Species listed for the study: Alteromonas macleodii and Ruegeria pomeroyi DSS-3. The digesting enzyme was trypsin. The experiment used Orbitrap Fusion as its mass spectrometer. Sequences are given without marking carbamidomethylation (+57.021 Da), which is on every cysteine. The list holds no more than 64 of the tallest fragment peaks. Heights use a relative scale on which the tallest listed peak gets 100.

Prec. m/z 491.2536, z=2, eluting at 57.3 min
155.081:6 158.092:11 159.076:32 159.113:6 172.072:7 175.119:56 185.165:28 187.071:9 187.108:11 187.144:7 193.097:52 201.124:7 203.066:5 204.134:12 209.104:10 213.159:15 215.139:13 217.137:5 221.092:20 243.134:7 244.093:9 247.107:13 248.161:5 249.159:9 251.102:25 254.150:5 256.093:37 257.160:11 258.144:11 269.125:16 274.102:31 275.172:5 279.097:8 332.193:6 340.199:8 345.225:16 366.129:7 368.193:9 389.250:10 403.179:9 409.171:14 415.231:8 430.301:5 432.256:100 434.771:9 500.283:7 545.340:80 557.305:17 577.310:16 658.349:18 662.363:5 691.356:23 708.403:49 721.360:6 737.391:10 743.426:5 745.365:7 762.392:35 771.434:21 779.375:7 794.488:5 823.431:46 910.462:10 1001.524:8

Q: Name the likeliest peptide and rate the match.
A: ASDYISAVR
Match probability: 99%

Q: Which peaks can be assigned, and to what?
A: [(158.092, "y1-NH3"), (159.076, "b2"), (175.119, "y1"), (201.124, "internal-IS"), (203.066, "internal-SD"), (251.102, "internal-DY-CO"), (256.093, "b3-H2O"), (257.160, "y2-NH3"), (258.144, "internal-SAV"), (274.102, "b3"), (279.097, "internal-DY"), (345.225, "y3"), (366.129, "internal-SDY"), (415.231, "y4-NH3"), (432.256, "y4"), (545.340, "y5"), (708.403, "y6"), (823.431, "y7"), (910.462, "y8")]
Probably co-isolated: DAGAHVLGLK (2+, m/z 490.78): b2 187.071, b3 244.093, y4 430.301, b8 721.360, y8 794.488